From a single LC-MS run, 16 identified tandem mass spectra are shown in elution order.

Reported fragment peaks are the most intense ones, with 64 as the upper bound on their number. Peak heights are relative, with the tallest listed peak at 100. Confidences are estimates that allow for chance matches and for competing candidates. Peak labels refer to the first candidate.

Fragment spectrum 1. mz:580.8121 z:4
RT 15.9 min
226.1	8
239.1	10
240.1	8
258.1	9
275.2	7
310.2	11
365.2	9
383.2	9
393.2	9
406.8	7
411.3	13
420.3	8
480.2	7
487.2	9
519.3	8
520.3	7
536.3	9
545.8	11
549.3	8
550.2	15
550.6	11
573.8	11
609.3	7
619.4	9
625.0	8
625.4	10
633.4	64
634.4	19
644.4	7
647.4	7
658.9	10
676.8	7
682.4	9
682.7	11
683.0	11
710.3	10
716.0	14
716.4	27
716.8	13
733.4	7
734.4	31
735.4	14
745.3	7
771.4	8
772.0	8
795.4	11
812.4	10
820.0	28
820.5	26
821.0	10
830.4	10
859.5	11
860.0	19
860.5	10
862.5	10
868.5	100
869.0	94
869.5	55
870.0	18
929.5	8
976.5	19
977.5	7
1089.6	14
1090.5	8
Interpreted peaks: y_2 275.2, y_5 536.3, y_6 633.4, y_7 734.4, y_8 862.5, y_9 976.5, y_10 1089.6, y_11^2 609.3, y_11^3 406.8, y_15^2 771.4, y_16^2 820.0, y_17^2 868.5, y_22^3 745.3, b_7 682.4, y_5-NH3 519.3, y_17-H2O^2 859.5, a_5 420.3, b_3-H2O or y_2-NH3 258.1, y_12^2 or y_19^3 658.9, y_20^3 or b_21^3 682.7, y_7-H2O or y_21^3 716.4, y_6 M+1 634.4, y_7 M+1 735.4, y_9 M+1 977.5, y_10 M+1 1090.5
Interpretation: SSTATHPPGPAVQLNKTPSSSKK - 99%
Calculated monoisotopic mass: 2319.2183 Da
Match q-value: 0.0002
Neutral mass: 2319.219 Da

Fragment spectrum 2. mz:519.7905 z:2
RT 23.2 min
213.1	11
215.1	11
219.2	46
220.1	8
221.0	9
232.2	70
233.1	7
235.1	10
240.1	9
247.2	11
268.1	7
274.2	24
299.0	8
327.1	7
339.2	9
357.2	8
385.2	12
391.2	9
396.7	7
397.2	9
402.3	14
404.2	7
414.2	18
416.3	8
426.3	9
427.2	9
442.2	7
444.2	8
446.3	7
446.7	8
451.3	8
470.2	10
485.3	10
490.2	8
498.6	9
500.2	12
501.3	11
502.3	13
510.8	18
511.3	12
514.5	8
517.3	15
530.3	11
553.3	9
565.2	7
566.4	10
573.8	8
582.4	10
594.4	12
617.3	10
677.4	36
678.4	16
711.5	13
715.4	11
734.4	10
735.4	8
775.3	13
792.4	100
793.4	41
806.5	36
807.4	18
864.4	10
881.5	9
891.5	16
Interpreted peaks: y_2 274.2, y_3 402.3, y_4 530.3, y_5 677.4, y_6 792.4, y_6^2 396.7, y_7 891.5, y_7^2 446.3, b_2 247.2, b_7 864.4, a_2 219.2, precursor-H2O^2 510.8, y_5 M+1 678.4, y_6 M+1 793.4
Interpretation: FVDFQKVR - 99%
Calculated monoisotopic mass: 1037.5658 Da
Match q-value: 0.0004
Neutral mass: 1037.566 Da

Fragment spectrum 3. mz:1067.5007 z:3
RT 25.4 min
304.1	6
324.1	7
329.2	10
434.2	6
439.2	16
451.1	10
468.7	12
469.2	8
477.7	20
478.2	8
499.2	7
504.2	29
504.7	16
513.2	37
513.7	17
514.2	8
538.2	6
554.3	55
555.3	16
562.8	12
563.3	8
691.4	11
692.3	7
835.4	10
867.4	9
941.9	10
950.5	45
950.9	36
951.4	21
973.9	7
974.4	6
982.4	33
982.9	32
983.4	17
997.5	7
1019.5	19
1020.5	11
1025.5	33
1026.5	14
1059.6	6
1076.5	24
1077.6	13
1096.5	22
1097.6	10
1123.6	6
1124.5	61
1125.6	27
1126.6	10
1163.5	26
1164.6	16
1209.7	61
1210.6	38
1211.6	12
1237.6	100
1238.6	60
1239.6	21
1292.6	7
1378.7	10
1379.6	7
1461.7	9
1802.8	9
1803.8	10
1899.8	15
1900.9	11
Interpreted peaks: y_3 329.2, y_5 554.3, y_6 691.4, y_8 835.4, y_10 1019.5, y_11 1076.5, y_12 1163.5, y_14 1378.7, y_19^2 982.4, b_7 867.4, b_7^2 434.2, b_8^2 477.7, b_9 1025.5, b_9^2 513.2, b_10 1124.5, b_10^2 562.8, b_11 1237.6, y_4-H2O 439.2, y_11-NH3 1059.6, b_5-H2O^2 304.1, a_9 997.5, a_10 1096.5, a_11 1209.7, y_5 M+1 555.3, y_10 M+1 1020.5, b_9 M+1 1026.5, y_11 M+1 1077.6, b_10 M+1 1125.6, y_12 M+1 1164.6, b_11 M+1 1238.6, y_14 M+1 1379.6
Interpretation: AHREMLESAVLPPEDM[Oxidation]SQSGPSGSHPQGPR - 90%
Calculated monoisotopic mass: 3199.4775 Da
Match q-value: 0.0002
Neutral mass: 3199.480 Da

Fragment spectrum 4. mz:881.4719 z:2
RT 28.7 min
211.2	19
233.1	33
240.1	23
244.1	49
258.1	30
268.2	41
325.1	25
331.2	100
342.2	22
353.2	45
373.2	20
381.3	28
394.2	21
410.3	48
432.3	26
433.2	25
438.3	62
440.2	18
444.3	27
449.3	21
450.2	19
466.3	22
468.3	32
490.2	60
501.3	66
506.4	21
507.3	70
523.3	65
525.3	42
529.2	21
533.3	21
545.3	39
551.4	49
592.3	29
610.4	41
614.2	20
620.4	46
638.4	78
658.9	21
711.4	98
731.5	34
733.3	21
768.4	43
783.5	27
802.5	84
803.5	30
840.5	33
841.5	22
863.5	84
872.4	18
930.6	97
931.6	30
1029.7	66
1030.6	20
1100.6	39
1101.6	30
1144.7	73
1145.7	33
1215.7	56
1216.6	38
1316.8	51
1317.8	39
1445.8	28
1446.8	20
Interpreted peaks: y_4 432.3, y_5 545.3, y_7 731.5, y_8 802.5, y_9 930.6, y_10 1029.7, y_11 1144.7, y_12 1215.7, y_13 1316.8, y_13^2 658.9, y_14 1445.8, b_7 733.3, y_10-H2O^2 506.4, b_5-H2O 529.2, b_11-H2O 1100.6, precursor-H2O^2 872.4, y_8 M+1 803.5, y_9 M+1 931.6, y_10 M+1 1030.6, b_11-H2O M+1 1101.6, y_11 M+1 1145.7, y_12 M+1 1216.6, y_13 M+1 1317.8, y_14 M+1 1446.8
Interpretation: TSQETADVKASVLLGSR - 99%
Calculated monoisotopic mass: 1760.9268 Da
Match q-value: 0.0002
Neutral mass: 1760.929 Da

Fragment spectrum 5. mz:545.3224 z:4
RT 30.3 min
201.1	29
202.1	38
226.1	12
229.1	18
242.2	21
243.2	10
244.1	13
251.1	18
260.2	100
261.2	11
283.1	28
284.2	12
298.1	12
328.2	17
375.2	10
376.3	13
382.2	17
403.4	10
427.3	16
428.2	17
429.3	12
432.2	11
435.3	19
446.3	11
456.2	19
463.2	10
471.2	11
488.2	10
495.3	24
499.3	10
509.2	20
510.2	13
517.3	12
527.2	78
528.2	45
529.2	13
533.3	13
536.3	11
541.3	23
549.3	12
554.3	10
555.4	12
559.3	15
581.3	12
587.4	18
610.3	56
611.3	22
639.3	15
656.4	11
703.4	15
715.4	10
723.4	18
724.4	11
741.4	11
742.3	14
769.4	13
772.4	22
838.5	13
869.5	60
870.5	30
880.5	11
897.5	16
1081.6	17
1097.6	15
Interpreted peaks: y_2 260.2, y_3 375.2, y_4 488.2, y_5 587.4, y_6 715.4, y_7 772.4, y_8 869.5, y_8^2 435.3, y_10 1097.6, y_10^2 549.3, b_4 428.2, b_5 527.2, b_6^2 328.2, b_11 1081.6, b_11^2 541.3, y_2-H2O 242.2, y_4-NH3 471.2, b_15-H2O^2 723.4, a_5 499.3, y_8 M+1 870.5
Interpretation: ALKDVKGQIGAPMPGKVIDIK - 99%
Calculated monoisotopic mass: 2177.2606 Da
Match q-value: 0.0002
Neutral mass: 2177.260 Da

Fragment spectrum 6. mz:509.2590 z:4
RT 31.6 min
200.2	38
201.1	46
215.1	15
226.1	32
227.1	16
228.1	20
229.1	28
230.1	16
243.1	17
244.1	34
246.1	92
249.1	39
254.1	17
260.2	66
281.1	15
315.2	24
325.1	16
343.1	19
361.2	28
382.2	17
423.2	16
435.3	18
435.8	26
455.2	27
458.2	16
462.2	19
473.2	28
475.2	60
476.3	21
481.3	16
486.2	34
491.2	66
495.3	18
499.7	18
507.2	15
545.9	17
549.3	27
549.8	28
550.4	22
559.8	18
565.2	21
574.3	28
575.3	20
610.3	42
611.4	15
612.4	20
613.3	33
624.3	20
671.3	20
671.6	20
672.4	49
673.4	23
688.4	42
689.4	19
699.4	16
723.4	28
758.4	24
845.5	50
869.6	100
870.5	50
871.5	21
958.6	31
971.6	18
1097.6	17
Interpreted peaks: y_2 246.1, y_3 361.2, y_4 475.2, y_5 574.3, y_6 688.4, b_5 612.4, b_8 971.6, b_8^2 486.2, b_9^2 559.8, b_10^2 624.3, y_2-H2O 228.1, y_4-NH3 458.2, b_6-H2O 723.4, y_2-NH3 or a_2 229.1, y_4 M+1 476.3, y_6 M+1 689.4
Interpretation: KKELIEDDFEVNVNDAR - 99%
Calculated monoisotopic mass: 2033.0065 Da
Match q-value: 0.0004
Neutral mass: 2033.007 Da

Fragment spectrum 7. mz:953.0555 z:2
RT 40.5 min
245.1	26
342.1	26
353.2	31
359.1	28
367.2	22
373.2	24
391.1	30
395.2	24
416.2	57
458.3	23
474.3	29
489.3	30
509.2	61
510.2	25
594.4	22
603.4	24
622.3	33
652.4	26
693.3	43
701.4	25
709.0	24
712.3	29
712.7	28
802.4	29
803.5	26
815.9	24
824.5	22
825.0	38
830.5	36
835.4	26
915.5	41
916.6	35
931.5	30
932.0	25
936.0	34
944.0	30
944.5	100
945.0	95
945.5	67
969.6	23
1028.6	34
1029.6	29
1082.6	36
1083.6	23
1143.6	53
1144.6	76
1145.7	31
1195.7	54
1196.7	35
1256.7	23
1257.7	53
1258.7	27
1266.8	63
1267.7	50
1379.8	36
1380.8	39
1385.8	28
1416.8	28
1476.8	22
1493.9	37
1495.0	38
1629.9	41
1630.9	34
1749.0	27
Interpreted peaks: y_4 489.3, y_6 701.4, y_7 830.5, y_14^2 824.5, y_15 1749.0, b_4 395.2, b_5 509.2, b_6 622.3, b_7 693.3, b_12^2 652.4, b_13 1416.8, b_13^2 709.0, y_2-NH3 245.1, y_3-NH3 359.1, y_8-NH3 969.6, a_4 367.2, a_6 594.4, precursor-H2O^2 944.0, b_5 M+1 510.2
Interpretation: GVTHNIALLREVIINSR - 99%
Calculated monoisotopic mass: 1904.0956 Da
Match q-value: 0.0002
Neutral mass: 1904.096 Da

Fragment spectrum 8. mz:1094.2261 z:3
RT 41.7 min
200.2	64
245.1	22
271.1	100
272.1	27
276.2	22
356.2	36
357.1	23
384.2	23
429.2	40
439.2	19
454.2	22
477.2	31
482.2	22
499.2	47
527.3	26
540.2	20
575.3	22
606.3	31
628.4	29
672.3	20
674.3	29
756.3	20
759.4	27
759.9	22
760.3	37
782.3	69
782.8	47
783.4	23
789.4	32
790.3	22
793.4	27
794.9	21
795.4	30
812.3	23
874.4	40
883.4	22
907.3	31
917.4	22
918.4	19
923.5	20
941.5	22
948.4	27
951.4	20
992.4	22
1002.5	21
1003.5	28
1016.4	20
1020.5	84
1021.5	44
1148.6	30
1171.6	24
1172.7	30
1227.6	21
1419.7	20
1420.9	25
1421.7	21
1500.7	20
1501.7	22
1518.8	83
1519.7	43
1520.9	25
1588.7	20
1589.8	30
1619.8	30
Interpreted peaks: y_4 477.2, y_5 606.3, y_8 923.5, y_9 1020.5, y_10 1148.6, y_13 1421.7, y_14 1518.8, y_14^2 759.9, y_15 1619.8, y_16^2 874.4, y_17^2 948.4, b_2 200.2, b_3 271.1, b_4 384.2, b_6 628.4, b_8 812.3, b_10 1016.4, y_9-H2O 1002.5, y_9-NH3 1003.5, y_14-H2O 1500.7, y_14-NH3 1501.7, a_4 356.2, y_9 M+1 1021.5, y_14 M+1 1519.7
Interpretation: AQALEDLAGFKELFQTPGTDKPTTDEKTTK - 98%
Calculated monoisotopic mass: 3279.6511 Da
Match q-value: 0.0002
Neutral mass: 3279.656 Da

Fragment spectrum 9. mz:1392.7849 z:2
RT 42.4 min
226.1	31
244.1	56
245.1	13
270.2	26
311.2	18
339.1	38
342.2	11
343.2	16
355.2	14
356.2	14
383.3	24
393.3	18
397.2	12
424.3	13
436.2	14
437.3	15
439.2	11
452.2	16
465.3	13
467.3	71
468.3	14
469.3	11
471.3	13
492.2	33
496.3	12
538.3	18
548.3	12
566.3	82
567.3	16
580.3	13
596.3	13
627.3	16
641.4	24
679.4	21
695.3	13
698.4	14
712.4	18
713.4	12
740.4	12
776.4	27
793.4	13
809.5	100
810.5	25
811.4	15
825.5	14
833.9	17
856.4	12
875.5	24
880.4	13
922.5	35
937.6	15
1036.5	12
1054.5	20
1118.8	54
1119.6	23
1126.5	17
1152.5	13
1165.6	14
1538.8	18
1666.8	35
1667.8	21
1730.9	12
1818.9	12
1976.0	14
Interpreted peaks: y_2 244.1, y_3 343.2, y_4 471.3, y_6 641.4, y_8 809.5, y_9 922.5, y_11 1118.8, y_16 1730.9, b_3 270.2, b_4 383.3, b_5 496.3, b_7 740.4, b_8 811.4, b_11 1054.5, b_15 1538.8, b_16 1666.8, b_19 1976.0, y_2-H2O 226.1, y_5-H2O 566.3, b_8-H2O 793.4, b_9-H2O 880.4, b_10-H2O 937.6, b_11-H2O 1036.5, a_4 355.2, y_7 or a_7 712.4, y_5-H2O M+1 567.3, y_8 M+1 810.5, y_11 M+1 1119.6, b_16 M+1 1667.8
Interpretation: VGILLDEASGVNKNQQPVLPAGLQVPK - 99%
Calculated monoisotopic mass: 2783.5545 Da
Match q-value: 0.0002
Neutral mass: 2783.555 Da

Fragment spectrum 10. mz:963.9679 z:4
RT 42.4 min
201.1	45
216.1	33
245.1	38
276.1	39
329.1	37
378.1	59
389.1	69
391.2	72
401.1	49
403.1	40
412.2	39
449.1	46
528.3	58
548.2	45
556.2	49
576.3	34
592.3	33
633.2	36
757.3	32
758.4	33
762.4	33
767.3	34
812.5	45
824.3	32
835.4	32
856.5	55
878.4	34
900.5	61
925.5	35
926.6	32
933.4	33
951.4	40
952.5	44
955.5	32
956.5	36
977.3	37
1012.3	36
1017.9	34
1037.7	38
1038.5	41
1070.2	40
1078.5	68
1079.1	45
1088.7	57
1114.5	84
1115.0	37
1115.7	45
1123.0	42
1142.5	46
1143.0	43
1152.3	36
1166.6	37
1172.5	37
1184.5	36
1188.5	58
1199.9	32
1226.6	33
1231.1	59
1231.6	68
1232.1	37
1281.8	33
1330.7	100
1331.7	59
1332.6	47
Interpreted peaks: y_3 412.2, y_7 812.5, y_8 925.5, y_9 1038.5, y_10 1166.6, y_11 1281.8, y_17^2 956.5, y_19^2 1078.5, y_20^2 1114.5, y_22^2 1231.1, b_2 276.1, b_3 391.2, b_9 951.4
Interpretation: FQDLSEGSSISQLSFAEDISADEDDQILSQGKHKK - 90%
Calculated monoisotopic mass: 3851.8337 Da
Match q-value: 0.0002
Neutral mass: 3851.842 Da

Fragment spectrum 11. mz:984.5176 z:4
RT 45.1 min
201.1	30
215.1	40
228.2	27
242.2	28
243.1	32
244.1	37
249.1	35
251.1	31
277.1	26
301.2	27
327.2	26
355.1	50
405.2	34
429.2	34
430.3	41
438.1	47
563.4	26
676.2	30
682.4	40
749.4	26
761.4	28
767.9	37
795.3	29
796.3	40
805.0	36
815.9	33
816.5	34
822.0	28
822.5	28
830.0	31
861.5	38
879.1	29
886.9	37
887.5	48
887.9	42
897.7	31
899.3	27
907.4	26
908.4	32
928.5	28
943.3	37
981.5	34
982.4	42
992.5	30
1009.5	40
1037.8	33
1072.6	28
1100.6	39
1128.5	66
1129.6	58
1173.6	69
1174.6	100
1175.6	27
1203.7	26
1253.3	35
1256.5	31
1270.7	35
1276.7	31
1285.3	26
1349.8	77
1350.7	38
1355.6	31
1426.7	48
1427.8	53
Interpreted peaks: y_4 430.3, y_6 682.4, y_7 795.3, y_9 981.5, y_10 1128.5, y_11 1256.5, y_12 1355.6, y_13 1426.7, b_2 243.1, b_13^2 830.0, b_18^3 761.4, b_25^3 1009.5, a_2 215.1, y_10 M+1 1129.6, y_13 M+1 1427.8
Interpretation: ELENKLKEREEFLIPIYHQVAVQFADLHDTPGR - 90%
Calculated monoisotopic mass: 3934.0377 Da
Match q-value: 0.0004
Neutral mass: 3934.041 Da

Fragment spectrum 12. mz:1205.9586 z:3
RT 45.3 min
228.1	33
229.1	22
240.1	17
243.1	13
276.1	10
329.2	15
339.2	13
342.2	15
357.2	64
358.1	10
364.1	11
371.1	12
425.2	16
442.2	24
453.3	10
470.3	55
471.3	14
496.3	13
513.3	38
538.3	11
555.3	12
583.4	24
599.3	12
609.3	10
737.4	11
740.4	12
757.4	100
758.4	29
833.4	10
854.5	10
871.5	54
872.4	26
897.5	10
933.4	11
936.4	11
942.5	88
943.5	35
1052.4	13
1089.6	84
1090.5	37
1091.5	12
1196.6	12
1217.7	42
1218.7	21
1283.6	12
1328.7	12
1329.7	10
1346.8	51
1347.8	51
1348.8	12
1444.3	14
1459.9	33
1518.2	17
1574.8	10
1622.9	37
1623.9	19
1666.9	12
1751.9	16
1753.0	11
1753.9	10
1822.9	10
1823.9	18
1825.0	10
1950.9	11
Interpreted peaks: y_5 513.3, y_7 757.4, y_8 871.5, y_9 942.5, y_10 1089.6, y_11 1217.7, y_11^2 609.3, y_12 1346.8, y_13 1459.9, y_14 1622.9, y_15 1751.9, y_16 1822.9, y_17 1950.9, b_3 228.1, b_4 357.2, b_5 470.3, b_6 583.4, b_16^2 833.4, b_18^2 933.4, y_5-NH3 496.3, y_7-NH3 740.4, y_8-NH3 854.5, b_4-H2O 339.2, a_4 329.2, b_9-H2O or b_17^2 897.5, y_12-H2O or b_24-H2O^2 1328.7, b_4 M+1 358.1, b_5 M+1 471.3, y_7 M+1 758.4, y_8 M+1 872.4, y_9 M+1 943.5, y_10 M+1 1090.5, y_11 M+1 1218.7, y_12 M+1 1347.8, y_14 M+1 1623.9, y_15 M+1 1753.0
Interpretation: GAVEIIFKGHENVEAAQAEYIEKFANPFPAAVR - 99%
Calculated monoisotopic mass: 3614.8522 Da
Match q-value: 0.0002
Neutral mass: 3614.854 Da

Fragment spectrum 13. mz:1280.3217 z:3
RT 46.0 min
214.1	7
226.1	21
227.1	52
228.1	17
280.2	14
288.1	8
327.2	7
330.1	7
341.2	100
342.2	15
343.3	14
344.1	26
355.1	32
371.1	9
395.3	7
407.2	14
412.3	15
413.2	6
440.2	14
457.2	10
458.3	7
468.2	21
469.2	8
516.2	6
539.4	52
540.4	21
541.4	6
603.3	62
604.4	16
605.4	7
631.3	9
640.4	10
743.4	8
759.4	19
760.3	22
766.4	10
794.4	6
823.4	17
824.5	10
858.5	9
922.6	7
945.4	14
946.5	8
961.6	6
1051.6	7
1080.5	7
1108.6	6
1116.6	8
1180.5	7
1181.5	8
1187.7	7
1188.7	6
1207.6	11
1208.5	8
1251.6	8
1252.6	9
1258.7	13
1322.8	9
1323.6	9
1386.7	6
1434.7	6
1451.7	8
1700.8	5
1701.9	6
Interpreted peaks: y_3 407.2, y_5 603.3, y_6 766.4, y_7 823.4, y_8 922.6, y_9 1051.6, y_10 1180.5, y_11 1251.6, y_12 1322.8, y_30^2 1700.8, b_2 227.1, b_3 341.2, b_4 440.2, b_7 794.4, b_16^2 945.4, b_10-H2O 1181.5, a_4 or y_7^2 412.3, y_5 M+1 604.4, y_7 M+1 824.5, y_12 M+1 1323.6
Interpretation: ILNVPQELYEKGYVKDVDDGLQAAEEVGYPVM[Oxidation]IK - 90%
Calculated monoisotopic mass: 3837.9387 Da
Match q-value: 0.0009
Neutral mass: 3837.943 Da

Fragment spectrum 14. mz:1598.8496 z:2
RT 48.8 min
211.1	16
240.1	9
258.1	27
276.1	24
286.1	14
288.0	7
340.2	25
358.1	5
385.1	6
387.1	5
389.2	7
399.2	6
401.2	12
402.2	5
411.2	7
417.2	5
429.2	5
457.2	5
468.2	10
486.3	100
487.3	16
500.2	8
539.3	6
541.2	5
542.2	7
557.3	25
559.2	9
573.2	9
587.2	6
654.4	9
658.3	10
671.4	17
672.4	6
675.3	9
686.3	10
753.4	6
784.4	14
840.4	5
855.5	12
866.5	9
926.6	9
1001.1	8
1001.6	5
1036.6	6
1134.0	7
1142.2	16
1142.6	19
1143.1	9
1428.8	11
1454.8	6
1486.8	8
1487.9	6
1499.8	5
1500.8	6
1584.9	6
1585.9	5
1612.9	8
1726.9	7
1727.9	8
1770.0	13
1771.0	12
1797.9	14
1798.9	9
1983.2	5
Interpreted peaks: y_2 276.1, y_3 389.2, y_4 486.3, y_5 557.3, y_6 671.4, y_7 784.4, y_8 855.5, y_9 926.6, y_22^2 1142.2, b_2 286.1, b_3 401.2, b_5 573.2, b_6 686.3, b_13 1454.8, y_4-H2O 468.2, y_5-H2O 539.3, y_6-NH3 654.4, y_16-NH3 1612.9, y_19-NH3 1983.2, a_6 658.3, a_2 or y_2-H2O 258.1, y_4 M+1 487.3, y_6 M+1 672.4
Interpretation: VWDDGIIDPADTRLVLGLSFSAALNAPIEK - 90%
Calculated monoisotopic mass: 3195.6816 Da
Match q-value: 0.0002
Neutral mass: 3195.685 Da

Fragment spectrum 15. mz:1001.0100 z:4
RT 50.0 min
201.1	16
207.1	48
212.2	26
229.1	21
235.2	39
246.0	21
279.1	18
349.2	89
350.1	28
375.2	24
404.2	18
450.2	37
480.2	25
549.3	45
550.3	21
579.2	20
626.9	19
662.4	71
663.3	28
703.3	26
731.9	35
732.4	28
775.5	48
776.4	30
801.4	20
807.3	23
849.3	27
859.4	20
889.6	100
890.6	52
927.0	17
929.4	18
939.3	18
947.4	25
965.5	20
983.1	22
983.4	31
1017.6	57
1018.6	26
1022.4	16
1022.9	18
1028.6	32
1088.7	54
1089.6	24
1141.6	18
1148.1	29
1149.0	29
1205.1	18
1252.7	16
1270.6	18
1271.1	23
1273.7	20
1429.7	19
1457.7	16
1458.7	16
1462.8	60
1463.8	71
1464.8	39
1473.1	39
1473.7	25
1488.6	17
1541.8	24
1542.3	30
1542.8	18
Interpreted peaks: y_2 246.0, y_4 450.2, y_5 549.3, y_6 662.4, y_7 775.5, y_8 889.6, y_9 1017.6, y_10 1088.7, y_13 1462.8, y_13^2 731.9, y_25^2 1473.1, y_26^2 1541.8, y_29^3 1141.6, b_2 235.2, b_3 349.2, b_4 480.2, b_5 579.2, b_7 807.3, b_7^2 404.2, b_13 1457.7, b_19^2 1148.1, b_20^2 1205.1, b_32^3 1252.7, y_2-NH3 229.1, y_3-H2O 375.2, y_17-H2O^2 983.1, a_2 207.1, a_13 or y_24^2 1429.7, b_3 M+1 350.1, y_5 M+1 550.3, y_6 M+1 663.3, y_7 M+1 776.4, y_8 M+1 890.6, y_9 M+1 1018.6, y_10 M+1 1089.6, b_13 M+1 1458.7
Interpretation: AYNMVDIIHSVVDEREFFEIMPNYAKNIIVGFAR - 99%
Calculated monoisotopic mass: 4000.0016 Da
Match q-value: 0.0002
Neutral mass: 4000.011 Da

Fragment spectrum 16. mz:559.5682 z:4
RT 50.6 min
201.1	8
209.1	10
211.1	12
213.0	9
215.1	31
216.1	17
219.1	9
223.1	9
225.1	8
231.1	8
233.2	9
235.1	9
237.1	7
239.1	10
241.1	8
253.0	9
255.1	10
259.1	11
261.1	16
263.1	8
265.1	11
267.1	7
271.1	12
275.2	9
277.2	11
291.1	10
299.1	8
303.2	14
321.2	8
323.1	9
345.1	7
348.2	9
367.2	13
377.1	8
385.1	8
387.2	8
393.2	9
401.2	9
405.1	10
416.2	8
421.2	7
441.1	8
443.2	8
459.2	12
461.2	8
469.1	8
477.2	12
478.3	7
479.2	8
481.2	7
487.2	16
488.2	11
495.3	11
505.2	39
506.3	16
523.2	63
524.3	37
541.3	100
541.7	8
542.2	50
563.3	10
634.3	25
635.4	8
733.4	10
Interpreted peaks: y_3 416.2, y_4 563.3, y_5 634.3, y_6 733.4, y_9^2 541.3, b_3 345.1, b_4 459.2, y_5 M+1 635.4
Interpretation: SEKNQLLAIASSLFVAFQLR - 90%
Calculated monoisotopic mass: 2234.2423 Da
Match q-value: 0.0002
Neutral mass: 2234.244 Da

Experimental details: The origin of the sample is Homo sapiens. Streptavidin-agarose affinity purification of biotinylated proteins from one 15 cm dish; on-bead tryptic digestion; LC-MS/MS on LTQ Orbitrap with 45 or 60 min gradients; MaxQuant analysis. Enzyme: trypsin. MS2 spectra: HCD, acquired on LTQ Orbitrap. Fragment masses are of low resolution, good to about 0.5 m/z.